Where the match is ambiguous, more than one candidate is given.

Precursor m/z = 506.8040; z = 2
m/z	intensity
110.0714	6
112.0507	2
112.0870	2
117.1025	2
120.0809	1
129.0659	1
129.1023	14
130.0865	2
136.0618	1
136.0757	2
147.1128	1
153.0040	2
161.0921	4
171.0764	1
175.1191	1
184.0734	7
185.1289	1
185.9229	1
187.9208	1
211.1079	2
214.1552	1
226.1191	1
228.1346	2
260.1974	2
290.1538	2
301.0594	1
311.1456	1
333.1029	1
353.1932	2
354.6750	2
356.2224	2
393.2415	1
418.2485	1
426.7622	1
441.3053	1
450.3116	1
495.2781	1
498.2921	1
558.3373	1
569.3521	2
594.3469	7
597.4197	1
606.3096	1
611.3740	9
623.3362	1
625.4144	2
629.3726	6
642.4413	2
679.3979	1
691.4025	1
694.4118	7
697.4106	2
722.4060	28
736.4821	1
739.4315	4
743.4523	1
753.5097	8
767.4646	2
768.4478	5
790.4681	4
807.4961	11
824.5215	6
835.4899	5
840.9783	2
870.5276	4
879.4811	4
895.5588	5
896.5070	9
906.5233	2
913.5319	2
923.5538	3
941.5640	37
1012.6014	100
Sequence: VQRARQIAA 99%
Mods: none; Formula: C42H77N17O12; Precursor mass error: -0.3 ppm; Explained intensity: 55%; Bonds covered: 8 of 8; Source protein: Far upstream element-binding protein 2 (KHSRP, Q92945); Position in protein: 78-86; Measured neutral mass: 1011.593 Da
Fragment ions: immonium R-NH3 112.0870, y2 161.0921, b2-NH3 211.1079, b2 228.1346, y7++ 393.2415, b7-NH3++ 418.2485, b7++ 426.7622, parent-NH3++ 498.2921, y5 558.3373, b5-NH3 594.3469, b5 611.3740, y6 629.3726, b6-NH3 722.4060, b6 739.4315, y7-NH3 768.4478, b7-NH3 835.4899, a8 895.5588, y8-NH3 896.5070, b8-NH3 906.5233, y8 913.5319, b8 923.5538, parent 1012.6014

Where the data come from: The sample was obtained from Homo sapiens. Recorded for this sample: material: lung tumor tissue; clinical group: non-small cell lung carcinoma; extract: MHC class I immunoprecipitation (W6/32), eluted peptides. No protease step here; the peptides were measured undigested. Run on orbitrap.